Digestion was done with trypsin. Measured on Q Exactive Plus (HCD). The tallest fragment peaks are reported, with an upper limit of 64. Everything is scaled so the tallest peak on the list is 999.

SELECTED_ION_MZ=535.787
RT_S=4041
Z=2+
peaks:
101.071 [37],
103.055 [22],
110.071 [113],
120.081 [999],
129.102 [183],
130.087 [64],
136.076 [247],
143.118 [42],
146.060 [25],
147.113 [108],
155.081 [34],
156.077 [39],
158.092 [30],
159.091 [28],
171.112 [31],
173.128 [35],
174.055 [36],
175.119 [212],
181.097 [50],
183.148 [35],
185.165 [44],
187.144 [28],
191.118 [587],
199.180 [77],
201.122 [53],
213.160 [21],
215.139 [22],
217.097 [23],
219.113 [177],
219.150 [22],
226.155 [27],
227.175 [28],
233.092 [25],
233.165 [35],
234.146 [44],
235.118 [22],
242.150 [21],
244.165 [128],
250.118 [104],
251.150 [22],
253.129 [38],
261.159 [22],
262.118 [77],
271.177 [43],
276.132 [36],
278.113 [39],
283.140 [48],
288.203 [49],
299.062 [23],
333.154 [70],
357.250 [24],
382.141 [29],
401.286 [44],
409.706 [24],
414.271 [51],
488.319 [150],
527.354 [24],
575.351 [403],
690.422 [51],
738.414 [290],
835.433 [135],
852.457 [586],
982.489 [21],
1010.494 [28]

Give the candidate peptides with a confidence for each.
1) AFNYSSLLR - high, 99%

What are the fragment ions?
- 120.08: imm. F
- 136.08: imm. Y
- 158.09: y_1-NH3
- 173.13: internal SL-CO
- 175.12: y_1
- 191.12: a_2
- 199.18: internal LL-CO
- 201.12: internal SL
- 219.11: b_2
- 227.18: internal LL
- 250.12: internal NY-CO
- 262.12: internal FN
- 271.18: y_2-NH3
- 278.11: internal NY
- 288.20: y_2
- 333.15: b_3
- 401.29: y_3
- 488.32: y_4
- 575.35: y_5
- 738.41: y_6
- 835.43: y_7-NH3
- 852.46: y_7

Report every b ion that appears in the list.
b2 and b3.

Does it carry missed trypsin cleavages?
None.